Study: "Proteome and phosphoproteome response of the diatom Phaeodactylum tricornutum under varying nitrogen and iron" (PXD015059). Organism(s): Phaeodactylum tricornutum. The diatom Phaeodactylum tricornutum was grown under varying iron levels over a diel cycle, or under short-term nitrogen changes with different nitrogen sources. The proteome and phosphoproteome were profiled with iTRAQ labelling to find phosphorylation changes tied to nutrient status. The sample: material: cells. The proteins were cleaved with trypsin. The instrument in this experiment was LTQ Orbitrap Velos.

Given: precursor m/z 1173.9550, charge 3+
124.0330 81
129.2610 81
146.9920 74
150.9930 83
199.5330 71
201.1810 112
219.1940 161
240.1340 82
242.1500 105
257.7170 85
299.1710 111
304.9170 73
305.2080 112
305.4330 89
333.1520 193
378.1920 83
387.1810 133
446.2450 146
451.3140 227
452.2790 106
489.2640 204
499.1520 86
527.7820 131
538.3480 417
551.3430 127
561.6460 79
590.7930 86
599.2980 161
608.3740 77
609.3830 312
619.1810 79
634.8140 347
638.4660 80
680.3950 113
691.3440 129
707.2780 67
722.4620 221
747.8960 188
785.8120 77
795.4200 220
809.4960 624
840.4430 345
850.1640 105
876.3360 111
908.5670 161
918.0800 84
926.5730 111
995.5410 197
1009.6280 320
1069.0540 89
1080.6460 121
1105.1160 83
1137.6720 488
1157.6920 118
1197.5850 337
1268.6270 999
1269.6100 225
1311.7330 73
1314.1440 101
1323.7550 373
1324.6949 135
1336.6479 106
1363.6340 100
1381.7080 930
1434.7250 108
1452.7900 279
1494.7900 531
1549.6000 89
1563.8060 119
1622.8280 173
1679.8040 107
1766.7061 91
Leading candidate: (+304.21)-FVEDSLSDAIIQGFLQEGEGATVSLASK(+304.21) [very high]
Modified residues: an iTRAQ 8-plex tag on the N-terminus and an iTRAQ 8-plex tag on K28
Chemical formula: C142[13C]14H251N37[15N]2O52
Calculated monoisotopic mass: 3518.8606 Da
Mass error: -4.9 ppm
Explained intensity: 59%
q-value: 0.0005
Protein: Uncharacterized protein (PHATRDRAFT_16455, B7GCV2)
Residues: 654-681
Taxon: Phaeodactylum tricornutum
Peaks accounted for: {"internal-IQ": 242.1500, "internal-IQG": 299.1710, "internal-QGF": 333.1520, "y1": 451.3140, "b1": 452.2790, "y2": 538.3480, "b2": 551.3430, "y3": 609.3830, "b3": 680.3950, "y4": 722.4620, "b4": 795.4200, "y5": 809.4960, "y6": 908.5670, "b6": 995.5410, "y7": 1009.6280, "y8": 1080.6460, "y9": 1137.6720, "b8": 1197.5850, "b9": 1268.6270, "y11": 1323.7550, "b10": 1381.7080, "y12": 1452.7900, "b11": 1494.7900, "y13-NH3": 1563.8060, "b12": 1622.8280}